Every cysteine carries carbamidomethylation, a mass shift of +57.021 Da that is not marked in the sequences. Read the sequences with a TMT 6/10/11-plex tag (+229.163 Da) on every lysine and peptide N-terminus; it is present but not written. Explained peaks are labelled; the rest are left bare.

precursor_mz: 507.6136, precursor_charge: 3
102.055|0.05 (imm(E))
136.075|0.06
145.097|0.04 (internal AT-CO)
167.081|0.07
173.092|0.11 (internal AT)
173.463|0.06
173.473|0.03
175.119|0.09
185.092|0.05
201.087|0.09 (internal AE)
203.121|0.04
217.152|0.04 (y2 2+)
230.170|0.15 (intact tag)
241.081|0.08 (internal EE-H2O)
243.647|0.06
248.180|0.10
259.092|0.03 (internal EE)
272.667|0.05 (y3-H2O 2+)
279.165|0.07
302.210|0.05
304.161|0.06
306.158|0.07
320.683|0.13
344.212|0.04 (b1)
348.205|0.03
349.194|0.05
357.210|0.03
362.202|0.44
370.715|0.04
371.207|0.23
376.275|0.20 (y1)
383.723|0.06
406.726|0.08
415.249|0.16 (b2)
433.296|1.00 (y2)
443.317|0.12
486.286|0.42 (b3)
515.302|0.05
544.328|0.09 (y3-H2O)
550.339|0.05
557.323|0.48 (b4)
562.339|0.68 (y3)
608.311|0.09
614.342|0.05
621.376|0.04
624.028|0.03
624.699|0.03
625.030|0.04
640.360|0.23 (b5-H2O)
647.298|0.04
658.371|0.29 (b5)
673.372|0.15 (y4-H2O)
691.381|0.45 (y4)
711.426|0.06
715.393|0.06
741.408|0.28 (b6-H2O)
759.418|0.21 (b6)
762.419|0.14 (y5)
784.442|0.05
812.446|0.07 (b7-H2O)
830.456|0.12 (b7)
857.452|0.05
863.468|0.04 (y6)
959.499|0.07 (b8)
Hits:
  NAAATTAEEGK (confidence 99%)
Elemental formula: C58[13C]8H111N15[15N]2O23; Theoretical neutral mass: 1519.8248 Da; Explained intensity: 68%; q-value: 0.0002; From protein: Uncharacterized protein (CTHT_0056830, G0SCD5); Position in protein: 194-204; Order not fixed by the main ion series: none

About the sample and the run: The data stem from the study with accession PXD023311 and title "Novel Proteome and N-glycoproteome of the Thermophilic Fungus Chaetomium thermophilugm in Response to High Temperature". Sampled organism(s): Thermochaetoides thermophila. Sample conditions: strain: CGMCC 3.17990; material: mycelium; medium: CCM medium; time: 3 days growth; temperature: 30, 50 and 55 °C mixed in one TMT set; fraction: 3. The peptides come from proteins digested with trypsin. Spectra were recorded on Q Exactive Plus using HCD fragmentation.